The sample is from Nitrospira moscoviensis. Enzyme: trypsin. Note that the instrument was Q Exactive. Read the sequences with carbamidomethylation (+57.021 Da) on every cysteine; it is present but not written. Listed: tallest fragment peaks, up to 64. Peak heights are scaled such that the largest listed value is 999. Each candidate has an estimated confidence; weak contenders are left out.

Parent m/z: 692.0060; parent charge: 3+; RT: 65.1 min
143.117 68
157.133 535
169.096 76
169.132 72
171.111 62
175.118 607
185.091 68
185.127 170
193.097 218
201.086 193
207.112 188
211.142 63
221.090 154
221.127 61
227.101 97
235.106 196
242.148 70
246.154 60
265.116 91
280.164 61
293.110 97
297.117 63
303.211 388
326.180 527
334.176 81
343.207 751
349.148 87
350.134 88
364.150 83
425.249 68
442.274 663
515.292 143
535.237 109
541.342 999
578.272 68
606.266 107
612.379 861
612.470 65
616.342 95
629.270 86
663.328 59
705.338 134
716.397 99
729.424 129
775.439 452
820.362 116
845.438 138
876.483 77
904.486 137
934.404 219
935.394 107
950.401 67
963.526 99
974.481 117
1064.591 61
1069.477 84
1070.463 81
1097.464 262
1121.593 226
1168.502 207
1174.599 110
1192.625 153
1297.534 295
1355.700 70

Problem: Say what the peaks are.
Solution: 175.12 -> y1, 303.21 -> y2, 515.29 -> y4, 616.34 -> y5, 729.42 -> y6, 876.48 -> y7, 963.53 -> y8, 1121.59 -> y10, 1192.63 -> y11, 1355.70 -> y12, 185.13 -> b2, 242.15 -> b3, 1174.60 -> y11-H2O, 157.13 -> a2, 334.18 -> int. LGY, 349.15 -> int. ANY, 350.13 -> int. GYE, 364.15 -> int. YEA

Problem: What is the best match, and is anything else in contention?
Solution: ALGYEANYAGTSFLTPDKR (99%)

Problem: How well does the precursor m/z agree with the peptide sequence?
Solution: Calculated m/z: 692.0128; error: -9.9 ppm.